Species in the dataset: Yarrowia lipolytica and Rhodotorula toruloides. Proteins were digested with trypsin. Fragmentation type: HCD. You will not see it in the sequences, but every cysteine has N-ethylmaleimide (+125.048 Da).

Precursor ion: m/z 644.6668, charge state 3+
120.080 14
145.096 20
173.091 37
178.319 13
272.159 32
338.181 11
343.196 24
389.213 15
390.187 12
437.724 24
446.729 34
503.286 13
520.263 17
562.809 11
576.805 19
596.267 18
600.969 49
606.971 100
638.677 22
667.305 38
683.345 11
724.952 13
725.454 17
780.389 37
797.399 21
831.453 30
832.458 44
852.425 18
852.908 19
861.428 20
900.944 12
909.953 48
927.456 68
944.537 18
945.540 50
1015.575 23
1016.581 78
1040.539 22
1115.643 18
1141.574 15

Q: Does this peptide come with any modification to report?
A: No, there is none to report.

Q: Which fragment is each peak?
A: y2 (338.181), y4 (596.267), y5 (667.305), y6 (780.389), y7 (927.456), y8 (1040.539), y11++ (683.345), y13++ (797.399), y14++ (861.428), y15++ (909.953), y15+++ (606.971), b8++ (446.729), b10++ (576.805), y14-H2O++ (852.425), y14-NH3++ (852.908), y15-H2O++ (900.944), b8-H2O++ (437.724), imm(F) (120.080)

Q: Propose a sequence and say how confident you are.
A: IPQLDSHTIFLAEEYR
Confidence: 0.99